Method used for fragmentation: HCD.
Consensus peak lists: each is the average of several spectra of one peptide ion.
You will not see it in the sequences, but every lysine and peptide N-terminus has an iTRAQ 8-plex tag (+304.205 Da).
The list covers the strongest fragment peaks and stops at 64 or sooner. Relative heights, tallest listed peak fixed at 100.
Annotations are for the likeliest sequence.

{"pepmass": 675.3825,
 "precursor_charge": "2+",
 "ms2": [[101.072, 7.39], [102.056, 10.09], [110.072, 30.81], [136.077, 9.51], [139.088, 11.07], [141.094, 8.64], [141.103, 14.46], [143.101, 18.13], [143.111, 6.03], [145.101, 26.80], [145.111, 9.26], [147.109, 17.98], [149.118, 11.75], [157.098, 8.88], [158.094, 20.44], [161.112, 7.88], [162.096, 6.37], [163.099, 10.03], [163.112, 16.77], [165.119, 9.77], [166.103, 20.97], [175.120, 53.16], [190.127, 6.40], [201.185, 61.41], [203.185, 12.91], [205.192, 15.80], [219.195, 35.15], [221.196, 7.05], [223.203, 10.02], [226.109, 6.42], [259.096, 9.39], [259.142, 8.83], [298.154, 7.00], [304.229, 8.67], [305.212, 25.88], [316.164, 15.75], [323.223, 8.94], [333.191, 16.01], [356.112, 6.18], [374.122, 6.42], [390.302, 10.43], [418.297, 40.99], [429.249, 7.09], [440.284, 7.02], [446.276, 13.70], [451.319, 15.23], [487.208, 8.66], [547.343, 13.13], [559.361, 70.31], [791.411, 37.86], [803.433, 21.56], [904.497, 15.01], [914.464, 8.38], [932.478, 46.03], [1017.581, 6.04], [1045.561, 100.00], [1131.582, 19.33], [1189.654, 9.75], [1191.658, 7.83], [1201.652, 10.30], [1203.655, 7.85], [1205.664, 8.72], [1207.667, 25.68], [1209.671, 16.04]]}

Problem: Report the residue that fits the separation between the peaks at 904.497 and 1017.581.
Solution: Here the gap is 113.084, a match for leucine or isoleucine (L/I) with its residue mass of 113.084.

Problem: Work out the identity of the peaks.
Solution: [(102.06, "E immonium"), (158.09, "y1-NH3"), (175.12, "y1"), (259.14, "y2-NH3"), (305.21, "intact tag"), (316.16, "y3-NH3"), (333.19, "y3"), (356.11, "EED-H2O internal"), (374.12, "EED internal"), (390.30, "a1"), (418.30, "b1"), (429.25, "y4-NH3"), (446.28, "y4"), (487.21, "EEDL internal"), (547.34, "b2"), (559.36, "y5"), (791.41, "b4"), (803.43, "y7"), (904.50, "b5"), (914.46, "y8-H2O"), (932.48, "y8"), (1017.58, "b6")]

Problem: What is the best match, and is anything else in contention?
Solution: IEEDLLGTR
Confidence: 0.99